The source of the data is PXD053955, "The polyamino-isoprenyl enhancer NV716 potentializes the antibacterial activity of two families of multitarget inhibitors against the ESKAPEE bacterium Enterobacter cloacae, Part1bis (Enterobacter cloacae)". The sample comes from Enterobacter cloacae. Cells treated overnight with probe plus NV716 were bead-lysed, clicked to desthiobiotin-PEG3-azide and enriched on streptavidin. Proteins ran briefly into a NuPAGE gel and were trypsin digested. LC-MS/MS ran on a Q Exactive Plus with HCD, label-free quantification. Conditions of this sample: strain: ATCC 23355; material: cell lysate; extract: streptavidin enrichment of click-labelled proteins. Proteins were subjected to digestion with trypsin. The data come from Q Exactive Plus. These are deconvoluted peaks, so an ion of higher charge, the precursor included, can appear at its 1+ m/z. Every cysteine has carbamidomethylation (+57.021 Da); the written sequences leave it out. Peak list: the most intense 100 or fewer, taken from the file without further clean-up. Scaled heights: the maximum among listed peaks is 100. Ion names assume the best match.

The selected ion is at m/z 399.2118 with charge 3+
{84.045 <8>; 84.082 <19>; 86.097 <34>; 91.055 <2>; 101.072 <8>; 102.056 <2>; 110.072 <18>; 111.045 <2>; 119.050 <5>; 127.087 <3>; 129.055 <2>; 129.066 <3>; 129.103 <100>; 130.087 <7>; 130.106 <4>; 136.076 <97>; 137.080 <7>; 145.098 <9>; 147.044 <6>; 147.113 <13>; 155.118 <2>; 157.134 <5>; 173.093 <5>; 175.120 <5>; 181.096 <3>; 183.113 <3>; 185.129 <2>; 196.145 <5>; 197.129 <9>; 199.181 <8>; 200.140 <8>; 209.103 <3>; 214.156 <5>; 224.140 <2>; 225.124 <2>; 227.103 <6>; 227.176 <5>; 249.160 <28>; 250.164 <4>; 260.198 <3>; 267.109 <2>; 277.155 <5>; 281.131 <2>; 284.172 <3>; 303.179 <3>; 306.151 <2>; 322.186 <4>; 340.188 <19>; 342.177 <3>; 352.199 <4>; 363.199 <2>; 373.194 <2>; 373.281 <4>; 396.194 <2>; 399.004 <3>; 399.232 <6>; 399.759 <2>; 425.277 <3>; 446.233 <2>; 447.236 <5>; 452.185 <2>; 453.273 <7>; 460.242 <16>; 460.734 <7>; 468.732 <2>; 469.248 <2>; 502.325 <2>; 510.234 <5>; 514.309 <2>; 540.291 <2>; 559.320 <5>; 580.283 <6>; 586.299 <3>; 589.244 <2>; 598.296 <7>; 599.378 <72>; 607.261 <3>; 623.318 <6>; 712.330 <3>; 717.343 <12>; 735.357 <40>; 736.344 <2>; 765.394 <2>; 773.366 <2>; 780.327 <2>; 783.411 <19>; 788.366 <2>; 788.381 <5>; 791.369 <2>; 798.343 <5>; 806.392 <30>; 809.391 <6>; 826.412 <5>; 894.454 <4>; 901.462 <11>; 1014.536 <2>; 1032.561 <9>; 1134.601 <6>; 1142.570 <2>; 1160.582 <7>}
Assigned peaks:
84.05  immonium E-H2O
84.08  immonium K-NH3
86.10  immonium L/I
101.07  immonium Q
102.06  immonium E
110.07  immonium H
129.10  y1-H2O
130.09  y1-NH3
130.11  y1-H2O iso1
136.08  immonium Y
137.08  immonium Y iso1
147.11  y1
157.13  int(LA-CO)
185.13  int(LA)
199.18  int(LL-CO)
209.10  int(AH)
227.18  int(LL)
249.16  a2
250.16  a2 iso1
267.11  int(HE)
277.16  b2
284.17  y2
322.19  int(LAH)
460.24  y8^2
469.25  y4
580.28  y5-H2O
598.30  y5
717.34  y6-H2O
735.36  y6
788.38  y7-H2O
806.39  y7
894.45  b8-H2O
901.46  y8-H2O
1032.56  y9
Candidate: YLLAHEQGHK (near certain)
Elemental formula: C54H82N16O15; Calculated mass: 1194.6146 Da; Backbone bonds with an ion: 8 of 9; Protein: Ribonuclease R (rnr, A0A7H8U9V1); Protein positions: 584-593; Taxon: Enterobacter cloacae; Order taken from the database: Q7-G8